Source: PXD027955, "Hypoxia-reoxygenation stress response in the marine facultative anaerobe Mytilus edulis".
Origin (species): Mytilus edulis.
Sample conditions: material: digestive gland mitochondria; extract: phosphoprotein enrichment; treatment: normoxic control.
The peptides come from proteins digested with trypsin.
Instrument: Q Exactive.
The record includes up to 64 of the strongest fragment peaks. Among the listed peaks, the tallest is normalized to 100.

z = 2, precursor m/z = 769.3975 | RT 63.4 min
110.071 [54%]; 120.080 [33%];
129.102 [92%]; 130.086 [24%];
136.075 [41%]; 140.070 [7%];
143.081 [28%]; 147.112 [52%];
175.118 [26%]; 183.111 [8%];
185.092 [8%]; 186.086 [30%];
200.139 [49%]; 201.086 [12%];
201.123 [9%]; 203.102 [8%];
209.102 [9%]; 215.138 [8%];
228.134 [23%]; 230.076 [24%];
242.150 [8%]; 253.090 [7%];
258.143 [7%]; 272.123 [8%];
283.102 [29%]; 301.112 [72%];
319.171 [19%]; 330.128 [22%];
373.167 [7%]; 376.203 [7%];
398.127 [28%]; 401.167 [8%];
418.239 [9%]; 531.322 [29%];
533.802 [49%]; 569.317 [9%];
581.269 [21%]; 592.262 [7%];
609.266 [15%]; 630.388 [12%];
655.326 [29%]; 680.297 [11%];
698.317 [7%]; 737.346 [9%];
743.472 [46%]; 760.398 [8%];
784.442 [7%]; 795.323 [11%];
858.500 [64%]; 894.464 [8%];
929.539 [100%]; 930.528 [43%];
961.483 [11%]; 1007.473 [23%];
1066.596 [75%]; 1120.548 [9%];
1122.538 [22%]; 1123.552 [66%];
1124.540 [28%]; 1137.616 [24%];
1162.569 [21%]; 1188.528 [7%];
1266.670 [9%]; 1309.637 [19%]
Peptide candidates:
1. AAEEAHADLVIVGSR (90%)
Modified residues: none | Molecular formula: C65H108N20O23 | Calculated monoisotopic mass: 1536.7896 Da | Intensity explained: 44% | Cleavages seen: 12 of 14 | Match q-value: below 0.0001 | Protein match: UspA domain-containing protein (MEDL_14608, A0A8S3QYF4) | Protein positions: 115-129 | Taxon: Mytilus edulis | Order taken from the database: G13-S14
Peak identities: y1 at 175.118 | y3 at 319.171 | y4 at 418.239 | y5 at 531.322 | y6 at 630.388 | y7 at 743.472 | y8 at 858.500 | y9 at 929.539 | y10 at 1066.596 | y10++ at 533.802 | y11++ at 569.317 | y12 at 1266.670 | b2 at 143.081 | b3 at 272.123 | b4 at 401.167 | b6 at 609.266 | b7 at 680.297 | b8 at 795.323 | b10 at 1007.473 | b11 at 1120.548 | a4 at 373.167 | a6 at 581.269 | precursor-H2O++ at 760.398 | internal AE at 201.086 | internal AH at 209.102 | internal AEE at 330.128 | imm(H) at 110.071